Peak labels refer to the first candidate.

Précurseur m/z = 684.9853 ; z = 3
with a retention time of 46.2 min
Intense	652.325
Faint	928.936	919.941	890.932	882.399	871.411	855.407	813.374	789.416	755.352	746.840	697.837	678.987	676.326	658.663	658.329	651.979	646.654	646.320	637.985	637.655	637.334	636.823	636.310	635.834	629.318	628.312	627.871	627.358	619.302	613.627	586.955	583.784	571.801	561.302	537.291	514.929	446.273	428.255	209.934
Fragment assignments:
446.273: y4
561.302: y5
676.326: y6
789.416: y7
537.291: y9++
813.374: b7
746.840: b12++
428.255: y4-H2O
571.801: y10-H3PO4++
629.318: y11-H3PO4++
882.399: b8-H3PO4
583.784: b10-H3PO4++
697.837: b12-H3PO4++
755.352: b13-H3PO4++
855.407: b15-H3PO4++
890.932: b16-H3PO4++
652.325: p-H3PO4+++
678.987: p-H2O+++
Peptide call: VPTDREDS(ph)QRIDDLSAR
ID confidence: almost certain, 99%
Next best: none
Modified residues: phosphorylation on S8; Formula: C79H134N27O35P; Theoretical neutral mass: 2051.9273 Da; Precursor mass error: +3.3 ppm; Bond coverage: 6 of 16; Observed mass: 2051.934 Da

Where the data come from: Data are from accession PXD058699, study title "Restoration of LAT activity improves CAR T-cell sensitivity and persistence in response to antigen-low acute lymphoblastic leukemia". Source species: Homo sapiens. Recorded for this sample: strain: Jurkat (CD22BBz CAR clone) co-incubated with NALM6; material: cells; time: 15 min co-incubation; extract: phosphopeptides (TiO2 and Fe-NTA enrichment); fraction: high pH fraction 11. Digestion was done with trypsin. MS2 spectra: HCD, acquired on Q Exactive HF-X.